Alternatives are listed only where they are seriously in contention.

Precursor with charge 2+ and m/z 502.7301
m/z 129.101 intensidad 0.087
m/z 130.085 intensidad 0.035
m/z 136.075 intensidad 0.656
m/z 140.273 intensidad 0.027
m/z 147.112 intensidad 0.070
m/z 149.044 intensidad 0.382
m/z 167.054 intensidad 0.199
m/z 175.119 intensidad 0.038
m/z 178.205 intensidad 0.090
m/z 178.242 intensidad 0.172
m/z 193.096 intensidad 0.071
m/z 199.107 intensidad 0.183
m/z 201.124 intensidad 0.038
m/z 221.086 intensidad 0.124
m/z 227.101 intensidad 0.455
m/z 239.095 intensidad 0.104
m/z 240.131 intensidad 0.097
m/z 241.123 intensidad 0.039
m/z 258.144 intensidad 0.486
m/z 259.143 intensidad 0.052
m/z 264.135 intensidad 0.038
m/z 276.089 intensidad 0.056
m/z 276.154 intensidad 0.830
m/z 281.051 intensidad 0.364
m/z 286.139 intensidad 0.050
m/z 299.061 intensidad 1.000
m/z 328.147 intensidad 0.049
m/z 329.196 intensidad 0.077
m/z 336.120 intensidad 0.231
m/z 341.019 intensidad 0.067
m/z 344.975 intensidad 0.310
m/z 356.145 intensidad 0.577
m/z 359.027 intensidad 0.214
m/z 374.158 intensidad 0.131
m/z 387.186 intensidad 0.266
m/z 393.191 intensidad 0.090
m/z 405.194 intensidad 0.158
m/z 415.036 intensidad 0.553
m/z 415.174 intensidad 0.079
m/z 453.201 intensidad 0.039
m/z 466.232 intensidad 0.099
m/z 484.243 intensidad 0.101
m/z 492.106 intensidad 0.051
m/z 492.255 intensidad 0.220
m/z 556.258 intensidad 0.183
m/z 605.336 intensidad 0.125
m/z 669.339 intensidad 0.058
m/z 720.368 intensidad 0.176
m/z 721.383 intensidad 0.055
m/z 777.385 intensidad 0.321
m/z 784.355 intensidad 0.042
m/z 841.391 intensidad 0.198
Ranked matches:
1. YGDLYAM(ox)R - near certain, 99%
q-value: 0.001
Measured neutral mass: 1003.446 Da
Order not shown by the fragments: G2-D3, A6-M7
Peak labels:
y(1)+ +R	175.119
y(3)+ +AM(ox)	393.191
y(4)+ +Y	556.258
y(5)+ +L	669.339
y(7)+ +GD	841.391
b(3)+ +YGD	336.120
y(3)-CH4SO+	329.196
y(4)-CH4SO+	492.255
y(6)-CH4SO+	720.368
a(2)+	193.096
immonium Y	136.075

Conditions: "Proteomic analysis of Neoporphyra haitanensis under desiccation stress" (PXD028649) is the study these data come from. The sample material stems from Pyropia haitanensis. The sample: material: thalli; treatment: desiccation to 5% relative water content. The protein sample was treated with trypsin for digestion. The fragmentation method was HCD, and the measurements were made on Orbitrap Fusion Lumos.